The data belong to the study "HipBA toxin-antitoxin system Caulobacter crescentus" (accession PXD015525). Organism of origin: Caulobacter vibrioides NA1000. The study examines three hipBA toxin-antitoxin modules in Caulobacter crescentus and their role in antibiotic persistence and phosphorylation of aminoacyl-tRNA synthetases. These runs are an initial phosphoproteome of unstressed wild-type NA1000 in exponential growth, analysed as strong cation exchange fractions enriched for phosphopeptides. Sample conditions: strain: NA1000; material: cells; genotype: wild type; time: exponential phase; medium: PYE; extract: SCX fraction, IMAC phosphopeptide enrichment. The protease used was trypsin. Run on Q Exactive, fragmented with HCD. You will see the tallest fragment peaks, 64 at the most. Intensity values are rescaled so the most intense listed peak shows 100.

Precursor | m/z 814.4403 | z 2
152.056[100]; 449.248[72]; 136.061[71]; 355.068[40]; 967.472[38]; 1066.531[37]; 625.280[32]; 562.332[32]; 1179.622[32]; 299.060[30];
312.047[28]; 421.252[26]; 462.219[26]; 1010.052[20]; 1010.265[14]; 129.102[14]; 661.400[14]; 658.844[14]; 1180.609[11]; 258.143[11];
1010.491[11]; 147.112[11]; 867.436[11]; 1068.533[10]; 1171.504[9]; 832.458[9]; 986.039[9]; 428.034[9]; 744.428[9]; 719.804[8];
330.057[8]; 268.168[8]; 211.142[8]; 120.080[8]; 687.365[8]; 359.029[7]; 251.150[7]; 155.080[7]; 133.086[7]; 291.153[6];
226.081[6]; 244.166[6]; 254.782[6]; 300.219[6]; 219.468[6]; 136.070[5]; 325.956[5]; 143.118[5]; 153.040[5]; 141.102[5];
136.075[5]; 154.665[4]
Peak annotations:
* 147.112 = y1
* 462.219 = y4
* 625.280 = y5
* 967.472 = y8
* 1066.531 = y9
* 1179.622 = y10
* 658.844 = y11++
* 449.248 = b4
* 562.332 = b5
* 661.400 = b6
* 129.102 = y1-H2O
* 258.143 = y2-H2O
* 421.252 = a4
* 136.075 = imm Y
Assignment: [Formyl]-LLGHLVTLQYGEEK (good)
Mods: formylation on the N-terminus
Elemental formula: C74H118N18O23
Explained intensity: 41%
From protein: Large ribosomal subunit protein bL25 (rplY, B8GZU9)
Organism: Caulobacter vibrioides
Observed mass: 1626.866 Da